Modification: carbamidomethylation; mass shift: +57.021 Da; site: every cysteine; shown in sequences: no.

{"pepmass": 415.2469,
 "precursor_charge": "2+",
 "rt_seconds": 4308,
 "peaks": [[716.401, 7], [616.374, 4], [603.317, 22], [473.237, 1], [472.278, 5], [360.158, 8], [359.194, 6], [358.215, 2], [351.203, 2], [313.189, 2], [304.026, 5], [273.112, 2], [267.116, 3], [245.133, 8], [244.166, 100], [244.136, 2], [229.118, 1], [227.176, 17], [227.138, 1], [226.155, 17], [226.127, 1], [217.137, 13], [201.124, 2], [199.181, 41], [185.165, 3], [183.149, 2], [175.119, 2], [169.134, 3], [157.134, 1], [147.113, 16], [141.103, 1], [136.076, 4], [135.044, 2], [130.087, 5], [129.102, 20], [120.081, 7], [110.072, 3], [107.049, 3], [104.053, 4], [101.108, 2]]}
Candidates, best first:
  LLMIDPK [high]
Mods: none
Chemical formula: C38H68N8O10S
Calculated mass: 828.4779 Da
Backbone bonds with an ion: 6 of 6
Neutral mass: 828.479 Da
Fragment ions: 101.108 imm K, 104.053 imm M, 129.102 y1-18, 130.087 y1-17, 147.113 y1, 199.181 a2, 201.124 internal ID-28, 217.137 internal LM-28, 226.155 y2-18, 227.138 y2-17, 227.176 b2, 229.118 internal ID, 244.166 y2, 245.133 internal LM, 358.215 b3, 359.194 y3, 360.158 internal MID, 472.278 y4, 603.317 y5, 716.401 y6

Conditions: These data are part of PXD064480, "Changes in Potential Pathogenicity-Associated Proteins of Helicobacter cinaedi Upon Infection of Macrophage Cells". Sample: Helicobacter cinaedi CCUG 18818 = ATCC BAA-847. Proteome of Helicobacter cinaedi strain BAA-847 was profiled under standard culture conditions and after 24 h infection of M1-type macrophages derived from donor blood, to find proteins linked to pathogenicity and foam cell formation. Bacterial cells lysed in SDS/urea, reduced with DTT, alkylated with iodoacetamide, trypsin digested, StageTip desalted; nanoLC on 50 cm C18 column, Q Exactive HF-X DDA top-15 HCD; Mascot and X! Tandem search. Recorded for this sample: strain: ATCC BAA-847. Digestion protease: trypsin.